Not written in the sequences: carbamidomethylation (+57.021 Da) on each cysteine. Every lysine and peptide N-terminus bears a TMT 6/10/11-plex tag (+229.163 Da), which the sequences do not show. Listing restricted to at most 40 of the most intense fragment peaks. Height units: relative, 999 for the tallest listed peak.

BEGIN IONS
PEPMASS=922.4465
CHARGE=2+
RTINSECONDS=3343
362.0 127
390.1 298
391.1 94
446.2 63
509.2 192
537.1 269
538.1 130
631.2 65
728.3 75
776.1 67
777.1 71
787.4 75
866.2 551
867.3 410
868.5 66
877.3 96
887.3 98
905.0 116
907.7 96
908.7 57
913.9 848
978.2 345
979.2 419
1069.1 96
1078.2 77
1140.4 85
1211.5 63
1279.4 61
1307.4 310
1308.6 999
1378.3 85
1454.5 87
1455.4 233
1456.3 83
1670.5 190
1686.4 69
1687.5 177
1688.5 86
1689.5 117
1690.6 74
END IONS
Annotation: 866.2 y7, 978.2 b7, 1307.4 y12, 390.1 b1, 537.1 b2, 509.2 a2, 362.0 a1, 391.1 b1 13C, 1454.5 y13, 728.3 y13 2+, 776.1 b5
Potential peptides: {"CFPAASDVNSVYER": "90%"}
Modifications: only the fixed ones
Molecular formula: C77[13C]4H123N20[15N]O26S
Precursor error: +0.6 ppm
Bonds covered: 4 of 13
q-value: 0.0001
From protein: SH3 and multiple ankyrin repeat domains protein 2 (Shank2, Q80Z38)
Position in protein: 430-443
Species: Mus musculus
Precursor neutral mass: 1842.878 Da

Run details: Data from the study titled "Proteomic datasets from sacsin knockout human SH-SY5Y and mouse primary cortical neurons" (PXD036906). Sample source (organism): Mus musculus. The digest was prepared with trypsin. Fragmentation used: CID. Fragment m/z values are accurate only to about 0.5.